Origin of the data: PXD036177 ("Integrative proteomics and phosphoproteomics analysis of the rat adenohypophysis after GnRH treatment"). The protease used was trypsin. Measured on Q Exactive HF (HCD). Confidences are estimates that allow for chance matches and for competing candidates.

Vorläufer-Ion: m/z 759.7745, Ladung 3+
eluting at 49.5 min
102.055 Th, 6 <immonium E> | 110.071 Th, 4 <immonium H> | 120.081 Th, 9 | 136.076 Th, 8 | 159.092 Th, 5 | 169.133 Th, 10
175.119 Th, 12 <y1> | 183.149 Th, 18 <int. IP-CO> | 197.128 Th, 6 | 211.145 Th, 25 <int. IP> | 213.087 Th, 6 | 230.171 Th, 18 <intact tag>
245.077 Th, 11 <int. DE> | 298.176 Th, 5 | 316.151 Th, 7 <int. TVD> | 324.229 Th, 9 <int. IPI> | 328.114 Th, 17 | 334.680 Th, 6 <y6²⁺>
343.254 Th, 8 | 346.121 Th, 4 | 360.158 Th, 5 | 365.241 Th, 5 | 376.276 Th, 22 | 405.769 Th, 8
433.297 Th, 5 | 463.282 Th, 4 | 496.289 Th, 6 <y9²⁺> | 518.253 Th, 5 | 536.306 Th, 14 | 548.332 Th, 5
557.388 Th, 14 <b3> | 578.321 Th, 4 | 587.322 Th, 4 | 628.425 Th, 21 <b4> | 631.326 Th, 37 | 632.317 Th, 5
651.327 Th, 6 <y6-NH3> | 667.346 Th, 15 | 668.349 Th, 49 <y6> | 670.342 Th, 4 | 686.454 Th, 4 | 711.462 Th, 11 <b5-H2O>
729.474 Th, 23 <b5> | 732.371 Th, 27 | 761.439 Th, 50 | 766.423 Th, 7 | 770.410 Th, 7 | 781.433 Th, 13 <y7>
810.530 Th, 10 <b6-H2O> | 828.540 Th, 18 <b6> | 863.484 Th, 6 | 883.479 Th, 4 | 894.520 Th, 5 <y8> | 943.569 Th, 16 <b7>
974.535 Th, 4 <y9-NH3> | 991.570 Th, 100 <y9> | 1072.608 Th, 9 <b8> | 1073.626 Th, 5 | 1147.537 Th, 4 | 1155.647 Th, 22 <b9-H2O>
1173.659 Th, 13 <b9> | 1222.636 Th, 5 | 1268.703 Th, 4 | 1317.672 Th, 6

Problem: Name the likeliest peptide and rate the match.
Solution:
- [+229.1629]-TLLATVDETIPILPASTHR	almost certain, 99%

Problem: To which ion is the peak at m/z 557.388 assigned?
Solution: The signal at m/z 557.388 corresponds to b3, namely the first 3 residues (TLL), charge 1+.